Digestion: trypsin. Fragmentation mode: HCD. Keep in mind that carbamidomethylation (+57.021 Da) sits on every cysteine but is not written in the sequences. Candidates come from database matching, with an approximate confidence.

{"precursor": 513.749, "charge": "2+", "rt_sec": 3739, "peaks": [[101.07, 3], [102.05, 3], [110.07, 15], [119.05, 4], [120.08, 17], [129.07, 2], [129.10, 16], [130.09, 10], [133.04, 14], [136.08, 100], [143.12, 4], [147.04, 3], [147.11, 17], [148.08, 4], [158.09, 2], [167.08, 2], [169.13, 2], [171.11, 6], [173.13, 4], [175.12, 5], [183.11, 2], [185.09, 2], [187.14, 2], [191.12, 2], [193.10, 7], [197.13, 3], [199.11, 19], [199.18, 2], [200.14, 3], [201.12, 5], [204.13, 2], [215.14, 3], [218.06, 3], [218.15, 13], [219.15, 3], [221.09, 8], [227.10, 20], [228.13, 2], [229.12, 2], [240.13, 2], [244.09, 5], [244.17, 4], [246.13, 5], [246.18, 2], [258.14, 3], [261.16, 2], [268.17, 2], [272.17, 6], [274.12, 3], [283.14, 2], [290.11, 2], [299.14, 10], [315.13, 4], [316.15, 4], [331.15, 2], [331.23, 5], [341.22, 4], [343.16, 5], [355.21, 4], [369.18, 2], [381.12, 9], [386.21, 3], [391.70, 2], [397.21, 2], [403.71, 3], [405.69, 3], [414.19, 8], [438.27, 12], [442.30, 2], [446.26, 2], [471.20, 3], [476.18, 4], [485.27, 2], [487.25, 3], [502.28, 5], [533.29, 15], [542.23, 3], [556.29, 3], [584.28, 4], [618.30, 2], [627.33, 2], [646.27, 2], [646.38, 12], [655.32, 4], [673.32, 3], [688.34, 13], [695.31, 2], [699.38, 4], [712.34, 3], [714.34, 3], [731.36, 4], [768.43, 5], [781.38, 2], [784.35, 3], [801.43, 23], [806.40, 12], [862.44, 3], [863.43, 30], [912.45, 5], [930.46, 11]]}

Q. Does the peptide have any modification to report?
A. Nope.

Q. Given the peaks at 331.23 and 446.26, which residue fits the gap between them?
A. The gap amounts to 115.03; the matching residue is aspartate (D) at residue mass 115.03.

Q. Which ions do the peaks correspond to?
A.
129.10  y1-H2O
130.09  y1-NH3
133.04  imm(C(cam))
136.08  imm(Y)
147.11  y1
193.10  a2
200.14  y2-H2O
201.12  y2-NH3
218.15  y2
221.09  b2
258.14  y5-H2O^2
316.15  internal-LSD
331.23  y3
381.12  b3
403.71  y7^2
446.26  y4
476.18  internal-CLSD
533.29  y5
646.38  y6
806.40  y7
863.43  y8

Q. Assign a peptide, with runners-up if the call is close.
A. YGCLSDIAK (firm)

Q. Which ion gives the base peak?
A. Peak at m/z 136.08, assigned imm(Y): the immonium ion of tyrosine.

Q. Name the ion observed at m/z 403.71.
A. Identity of m/z 403.71: y7^2 - the last 7 residues (CLSDIAK), charge 2+.

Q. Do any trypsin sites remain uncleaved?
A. No missed cleavages.

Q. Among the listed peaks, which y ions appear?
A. y1, y2, y3, y4, y5, y6, y7 and y8.